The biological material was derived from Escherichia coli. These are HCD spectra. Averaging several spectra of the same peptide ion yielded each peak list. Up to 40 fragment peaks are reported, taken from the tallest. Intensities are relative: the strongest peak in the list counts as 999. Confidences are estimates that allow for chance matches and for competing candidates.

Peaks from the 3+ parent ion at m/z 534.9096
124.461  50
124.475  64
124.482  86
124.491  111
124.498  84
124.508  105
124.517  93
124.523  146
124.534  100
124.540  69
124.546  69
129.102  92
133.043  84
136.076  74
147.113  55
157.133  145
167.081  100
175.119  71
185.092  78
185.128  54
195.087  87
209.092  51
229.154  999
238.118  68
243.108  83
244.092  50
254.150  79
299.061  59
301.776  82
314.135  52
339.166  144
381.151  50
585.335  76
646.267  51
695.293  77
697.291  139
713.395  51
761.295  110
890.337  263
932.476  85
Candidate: HGHNEADEPSATQPL (0.90)
Modifications: none | Elemental formula: C66H99N21O26 | Explained intensity: 37% | Bonds covered: 5 of 14 | Protein: 2-oxoglutarate dehydrogenase E1 component (sucA, P0AFG3) | Position in protein: 458-472 | Protein's organism: Escherichia coli
Peak assignments:
b2 195.087
y2 229.154
b3-H2O 314.135
b7^2 381.151
b6 646.267
b7 761.295
b8 890.337